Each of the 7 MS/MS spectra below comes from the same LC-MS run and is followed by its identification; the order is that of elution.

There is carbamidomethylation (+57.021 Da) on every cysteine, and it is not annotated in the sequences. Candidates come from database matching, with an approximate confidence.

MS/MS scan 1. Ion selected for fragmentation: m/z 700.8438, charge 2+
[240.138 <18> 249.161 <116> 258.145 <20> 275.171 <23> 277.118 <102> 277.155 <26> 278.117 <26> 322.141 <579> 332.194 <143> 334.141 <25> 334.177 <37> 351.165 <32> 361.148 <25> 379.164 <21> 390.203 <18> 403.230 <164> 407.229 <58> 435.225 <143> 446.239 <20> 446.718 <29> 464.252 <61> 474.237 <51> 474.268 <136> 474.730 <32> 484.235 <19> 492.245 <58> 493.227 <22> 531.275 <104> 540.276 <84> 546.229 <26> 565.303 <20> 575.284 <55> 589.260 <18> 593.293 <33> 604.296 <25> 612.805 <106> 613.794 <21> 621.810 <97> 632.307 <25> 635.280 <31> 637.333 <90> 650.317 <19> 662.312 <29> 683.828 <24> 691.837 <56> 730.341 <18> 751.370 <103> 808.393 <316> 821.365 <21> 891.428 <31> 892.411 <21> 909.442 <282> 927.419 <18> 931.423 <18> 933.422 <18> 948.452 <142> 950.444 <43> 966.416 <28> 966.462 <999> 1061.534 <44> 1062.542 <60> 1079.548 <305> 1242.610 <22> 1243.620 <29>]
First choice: SAYLGTGNYAAGQK
Certainty: 0.99
Could also be: -
Calculated monoisotopic mass: 1399.6732 Da
Peaks accounted for:
249.161 internal-YL-CO
258.145 y2-NH3
275.171 y2
277.155 internal-YL
322.141 b3
332.194 y3
334.177 internal-YLG
403.230 y4
407.229 a4
435.225 b4
446.718 y9-NH3++
464.252 a5
474.237 b5-H2O
474.268 y5
474.730 y10-H2O++
492.245 b5
531.275 y11-H2O++
540.276 y11++
575.284 b6-H2O
593.293 b6
612.805 y12-H2O++
621.810 y12++
632.307 b7-H2O
637.333 y6
650.317 b7
691.837 precursor-H2O++
751.370 y7
808.393 y8
891.428 y9-H2O
892.411 y9-NH3
909.442 y9
927.419 b9
948.452 y10-H2O
966.462 y10
1061.534 y11-H2O
1079.548 y11
1242.610 y12
1243.620 y12 13C

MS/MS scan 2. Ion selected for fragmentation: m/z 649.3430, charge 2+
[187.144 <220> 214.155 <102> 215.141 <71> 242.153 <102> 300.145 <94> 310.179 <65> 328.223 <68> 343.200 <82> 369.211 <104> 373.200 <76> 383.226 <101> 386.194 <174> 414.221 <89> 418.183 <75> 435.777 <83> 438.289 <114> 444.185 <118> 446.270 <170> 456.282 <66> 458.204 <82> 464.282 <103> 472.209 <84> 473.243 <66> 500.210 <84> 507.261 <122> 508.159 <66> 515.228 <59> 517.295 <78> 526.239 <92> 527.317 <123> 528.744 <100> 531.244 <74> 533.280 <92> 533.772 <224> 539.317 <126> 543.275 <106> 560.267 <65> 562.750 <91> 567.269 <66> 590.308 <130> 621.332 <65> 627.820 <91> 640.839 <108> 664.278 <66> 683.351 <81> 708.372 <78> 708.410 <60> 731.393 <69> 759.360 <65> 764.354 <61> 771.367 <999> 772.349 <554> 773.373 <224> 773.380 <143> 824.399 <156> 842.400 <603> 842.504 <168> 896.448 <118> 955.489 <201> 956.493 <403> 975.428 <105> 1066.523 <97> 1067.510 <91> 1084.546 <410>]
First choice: TLQLAPNSYYK
Certainty: 0.99
Could also be: -
Calculated monoisotopic mass: 1296.6714 Da
Peaks accounted for:
187.144 a2
215.141 b2
310.179 y2
343.200 b3
386.194 y6++
456.282 b4
473.243 y3
527.317 b5
533.280 y9-H2O++
533.772 y9-NH3++
560.267 y4
590.308 y10-NH3++
640.839 precursor-NH3++
771.367 y6
824.399 y7-H2O
842.400 y7
955.489 y8
1066.523 y9-NH3

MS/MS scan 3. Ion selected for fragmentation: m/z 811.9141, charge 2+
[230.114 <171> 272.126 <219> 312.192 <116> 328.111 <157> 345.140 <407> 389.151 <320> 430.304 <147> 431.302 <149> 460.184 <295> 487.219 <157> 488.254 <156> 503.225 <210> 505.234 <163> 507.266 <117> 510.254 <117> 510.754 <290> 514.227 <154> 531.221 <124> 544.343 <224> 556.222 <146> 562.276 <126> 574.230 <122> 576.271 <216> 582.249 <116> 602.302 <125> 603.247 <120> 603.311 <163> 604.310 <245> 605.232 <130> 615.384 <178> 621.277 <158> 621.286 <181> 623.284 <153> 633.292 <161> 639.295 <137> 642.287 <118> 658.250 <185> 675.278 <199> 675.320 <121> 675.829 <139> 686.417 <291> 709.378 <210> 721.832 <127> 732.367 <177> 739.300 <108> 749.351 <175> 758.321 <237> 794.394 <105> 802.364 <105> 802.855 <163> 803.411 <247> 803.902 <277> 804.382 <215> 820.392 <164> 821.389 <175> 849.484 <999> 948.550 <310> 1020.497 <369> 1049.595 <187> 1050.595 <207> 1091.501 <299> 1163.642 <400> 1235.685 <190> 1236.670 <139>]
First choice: GMAEANTVYAANAVLK
Certainty: 0.99
Could also be: -
Calculated monoisotopic mass: 1621.8134 Da
Peaks accounted for:
272.126 internal-AEA
389.151 b4
430.304 y4
460.184 b5
544.343 y5
556.222 b6-H2O
574.230 b6
615.384 y6
658.250 b7-NH3
675.278 b7
686.417 y7
709.378 y14-NH3++
803.411 precursor-NH3++
849.484 y8
948.550 y9
1049.595 y10
1050.595 y10 13C
1163.642 y11
Apparently also in the isolation window: TQDWNGVAQDMLDK (2+), giving b2 230.114, b3 345.140, b4 531.221, y6 749.351, y7 820.392

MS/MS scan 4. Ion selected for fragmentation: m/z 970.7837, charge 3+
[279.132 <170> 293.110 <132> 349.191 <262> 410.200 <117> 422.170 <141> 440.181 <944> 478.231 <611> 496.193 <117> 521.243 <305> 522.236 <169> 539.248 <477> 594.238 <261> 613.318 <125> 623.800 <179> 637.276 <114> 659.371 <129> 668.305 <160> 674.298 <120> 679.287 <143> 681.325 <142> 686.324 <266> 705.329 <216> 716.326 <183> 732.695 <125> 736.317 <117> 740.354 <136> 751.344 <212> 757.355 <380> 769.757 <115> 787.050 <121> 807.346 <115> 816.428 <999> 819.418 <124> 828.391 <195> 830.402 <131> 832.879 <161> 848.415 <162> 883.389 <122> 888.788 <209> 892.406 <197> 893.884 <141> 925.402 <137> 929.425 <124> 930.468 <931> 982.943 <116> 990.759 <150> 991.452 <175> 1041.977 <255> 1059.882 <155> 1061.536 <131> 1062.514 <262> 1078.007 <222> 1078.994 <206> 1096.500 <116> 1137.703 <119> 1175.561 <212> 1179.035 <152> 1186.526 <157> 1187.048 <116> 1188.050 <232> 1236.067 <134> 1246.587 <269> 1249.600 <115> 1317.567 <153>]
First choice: EYFVFAATGSEDIAYANMNPQIEAMK
Certainty: 0.99
Could also be: -
Calculated monoisotopic mass: 2909.3252 Da
Peaks accounted for:
293.110 b2
349.191 y3
422.170 b3-H2O
440.181 b3
478.231 y4
521.243 b4-H2O
539.248 b4
623.800 y11++
668.305 b5-H2O
686.324 b5
705.329 y12++
757.355 b6
816.428 y7
828.391 b7
929.425 b8
930.468 y8
982.943 y18-NH3++
991.452 y18++
1041.977 y19++
1175.561 y10
1236.067 y23++
1246.587 y11
1317.567 b12

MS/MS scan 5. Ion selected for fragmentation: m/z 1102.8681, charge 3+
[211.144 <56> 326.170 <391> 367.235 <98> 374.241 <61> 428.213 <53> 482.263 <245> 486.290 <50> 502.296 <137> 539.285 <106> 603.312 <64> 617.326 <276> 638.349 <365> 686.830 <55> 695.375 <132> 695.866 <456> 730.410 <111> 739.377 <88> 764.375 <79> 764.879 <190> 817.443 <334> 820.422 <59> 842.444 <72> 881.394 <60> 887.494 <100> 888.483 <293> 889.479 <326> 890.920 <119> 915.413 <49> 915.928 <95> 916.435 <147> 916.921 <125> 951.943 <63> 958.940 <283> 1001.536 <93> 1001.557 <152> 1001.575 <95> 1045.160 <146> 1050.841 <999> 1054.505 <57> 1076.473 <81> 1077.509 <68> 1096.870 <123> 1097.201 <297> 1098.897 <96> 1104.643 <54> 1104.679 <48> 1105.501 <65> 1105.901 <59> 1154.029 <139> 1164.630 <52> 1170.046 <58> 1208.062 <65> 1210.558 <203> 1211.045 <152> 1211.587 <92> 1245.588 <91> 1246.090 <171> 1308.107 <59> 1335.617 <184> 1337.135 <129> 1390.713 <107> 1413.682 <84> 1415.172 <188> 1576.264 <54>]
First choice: GVPIDGVGFQCHFINGMSPEYLASIDQNIK
Certainty: 0.99
Could also be: -
Calculated monoisotopic mass: 3305.5849 Da
Peaks accounted for:
211.144 internal-PI
326.170 internal-PID
367.235 b4
374.241 y3
482.263 b5
502.296 y4
539.285 b6
617.326 y5
638.349 b7
695.375 b8
695.866 y12++
730.410 y6
739.377 y13++
764.375 b14++
817.443 y7
842.444 b9
888.483 y8
889.479 y8 13C
958.940 b18++
1001.557 y9
1050.841 y28+++
1096.870 precursor-H2O+++
1097.201 precursor-NH3+++
1164.630 y10
1245.588 b23++
1246.090 b23++ 13C
1337.135 b25-NH3++
1390.713 y12

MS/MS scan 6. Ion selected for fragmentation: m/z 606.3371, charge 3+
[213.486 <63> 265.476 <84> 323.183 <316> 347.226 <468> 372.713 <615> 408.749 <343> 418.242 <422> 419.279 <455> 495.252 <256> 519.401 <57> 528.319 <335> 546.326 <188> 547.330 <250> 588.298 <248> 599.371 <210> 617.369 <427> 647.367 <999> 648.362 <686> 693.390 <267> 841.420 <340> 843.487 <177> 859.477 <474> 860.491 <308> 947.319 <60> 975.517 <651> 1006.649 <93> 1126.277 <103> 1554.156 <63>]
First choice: VFRPFPVDELAQALSK
Certainty: 0.90
Could also be: -
Calculated monoisotopic mass: 1815.9883 Da
Peaks accounted for:
347.226 y3
372.713 b6++
528.319 y5-H2O
546.326 y5
617.369 y6
647.367 b5
843.487 b7
859.477 y8

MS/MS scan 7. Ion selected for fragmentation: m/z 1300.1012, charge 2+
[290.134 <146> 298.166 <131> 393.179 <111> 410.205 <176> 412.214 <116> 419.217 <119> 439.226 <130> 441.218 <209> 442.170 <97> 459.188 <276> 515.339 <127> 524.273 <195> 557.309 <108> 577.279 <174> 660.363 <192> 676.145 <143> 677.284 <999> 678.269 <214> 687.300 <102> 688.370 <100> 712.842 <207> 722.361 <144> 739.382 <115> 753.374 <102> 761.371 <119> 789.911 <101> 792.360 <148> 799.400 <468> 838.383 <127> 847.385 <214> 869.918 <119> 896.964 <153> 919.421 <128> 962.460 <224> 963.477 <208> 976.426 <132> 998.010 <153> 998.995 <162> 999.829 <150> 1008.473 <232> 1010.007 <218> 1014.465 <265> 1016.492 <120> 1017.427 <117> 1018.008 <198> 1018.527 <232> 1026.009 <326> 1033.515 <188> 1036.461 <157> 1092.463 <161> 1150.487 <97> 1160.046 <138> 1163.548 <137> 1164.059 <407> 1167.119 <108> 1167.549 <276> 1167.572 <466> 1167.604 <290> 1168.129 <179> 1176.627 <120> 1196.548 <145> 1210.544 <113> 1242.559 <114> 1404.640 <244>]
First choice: (pyro)-QYPSLNLYAYDVVNEAVSDDANR
Certainty: 0.90
Could also be: -
Calculated monoisotopic mass: 2598.1874 Da
Peaks accounted for:
459.188 b4
677.284 y6
688.370 internal-PSLNLY
799.400 b7
847.385 y8
962.460 b8
976.426 y9
1014.465 y18++
1016.492 b9-NH3
1033.515 b9
1196.548 b10

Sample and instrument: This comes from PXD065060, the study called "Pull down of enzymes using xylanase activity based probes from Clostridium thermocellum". Source organism: Acetivibrio thermocellus DSM 2360. Activity-based probe pull-down of xylanases from Clostridium thermocellum secretome grown on cellobiose. Secretomes were reacted with biotinylated probes 1-6-Bio or DMSO control, enriched on streptavidin beads and analysed by quantitative proteomics. Conditions of this sample: strain: DSM 2360; material: secretome; medium: MTC medium with cellobiose. Digest: trypsin. For these measurements the instrument was timsTOF HT.